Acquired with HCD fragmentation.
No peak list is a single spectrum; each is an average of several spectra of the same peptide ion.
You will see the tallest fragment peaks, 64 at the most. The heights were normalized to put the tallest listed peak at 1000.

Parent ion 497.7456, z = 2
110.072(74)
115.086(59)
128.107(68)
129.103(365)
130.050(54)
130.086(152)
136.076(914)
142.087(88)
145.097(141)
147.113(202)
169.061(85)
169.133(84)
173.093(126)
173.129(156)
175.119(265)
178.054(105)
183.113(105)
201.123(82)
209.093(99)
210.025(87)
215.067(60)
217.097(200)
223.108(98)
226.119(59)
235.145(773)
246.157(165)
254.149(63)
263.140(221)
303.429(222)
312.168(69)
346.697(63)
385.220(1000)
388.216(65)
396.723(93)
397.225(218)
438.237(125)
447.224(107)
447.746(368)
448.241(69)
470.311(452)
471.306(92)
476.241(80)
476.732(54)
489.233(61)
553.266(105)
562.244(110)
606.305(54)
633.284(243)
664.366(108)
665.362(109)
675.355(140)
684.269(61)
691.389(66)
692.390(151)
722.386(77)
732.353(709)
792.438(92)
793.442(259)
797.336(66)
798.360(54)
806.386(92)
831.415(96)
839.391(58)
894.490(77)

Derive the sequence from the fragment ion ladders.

A neutral mass of 993.477 Da follows from the precursor at m/z 497.7456 with charge 2+.

y ions, from the C-terminus, starting at water plus a proton (19.018):
y1 147.113: +128.095 = K
y(n) 447.224: +300.111 = a gap (could be H + Y, or N + W, in either order)
y(n) 562.244: +115.020 = D
y(n) 633.284: +71.040 = A
y(n) 732.353: +99.069 = V
y(n) 831.415: +99.062 = V
Delta (MH+ - last y): 163.07 = Y

The steps fix YVVAD(300.111 Da)K, where a mass stands for residues that they leave open.

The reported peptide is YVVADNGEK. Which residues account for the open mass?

NGE weighs 300.107, for the gap of 300.111.
Calculated mass 993.477 Da; observed 993.477 Da.

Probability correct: 0.99
Fragment assignments:
136.076 → imm. Y
235.145 → a2
732.353 → y7
129.103 → y1-H2O
633.284 → y6
263.140 → b2
147.113 → y1
130.086 → y1-NH3
562.244 → y5
447.224 → y4
831.415 → y8
489.233 → parent-NH3(2+)